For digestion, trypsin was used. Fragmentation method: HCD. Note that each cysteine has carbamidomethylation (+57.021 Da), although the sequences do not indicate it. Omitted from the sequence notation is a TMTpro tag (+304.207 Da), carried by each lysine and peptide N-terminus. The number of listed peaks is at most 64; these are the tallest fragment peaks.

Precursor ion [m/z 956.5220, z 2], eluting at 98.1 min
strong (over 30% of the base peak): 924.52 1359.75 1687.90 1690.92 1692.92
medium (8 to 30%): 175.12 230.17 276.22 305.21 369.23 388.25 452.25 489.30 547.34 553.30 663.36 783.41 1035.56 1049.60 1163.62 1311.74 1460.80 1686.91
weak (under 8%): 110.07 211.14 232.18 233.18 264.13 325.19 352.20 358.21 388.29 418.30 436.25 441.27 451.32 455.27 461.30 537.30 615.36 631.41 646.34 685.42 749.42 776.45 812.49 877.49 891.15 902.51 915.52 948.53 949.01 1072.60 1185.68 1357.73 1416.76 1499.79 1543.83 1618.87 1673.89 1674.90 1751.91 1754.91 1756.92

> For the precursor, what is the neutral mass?
1911.029 Da, found by subtracting 1.00728 from the m/z and multiplying the difference by 2.

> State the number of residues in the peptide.
Number of residues: 14.

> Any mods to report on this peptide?
Yes, it is modified: oxidation on M1.

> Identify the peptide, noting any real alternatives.
M(+15.99)TPVQSATIPLFMR
Assignment confidence: very strong, 99%
Alternative assignments: none in contention

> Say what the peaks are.
175.12 is y1+ | 305.21 is cleaved tag | 325.19 is int. PVQ | 358.21 is int. PLF | 452.25 is b1+ | 489.30 is b2-CH4SO+ | 553.30 is b2+ | 646.34 is y5-NH3+ | 663.36 is y5+ | 685.42 is b4-CH4SO+ | 749.42 is b4+ | 776.45 is y6+ | 924.52 is prec-CH4SO++ | 948.53 is y8+ | 1163.62 is y10+ | 1185.68 is b9-CH4SO+ | 1359.75 is y12+ | 1460.80 is y13+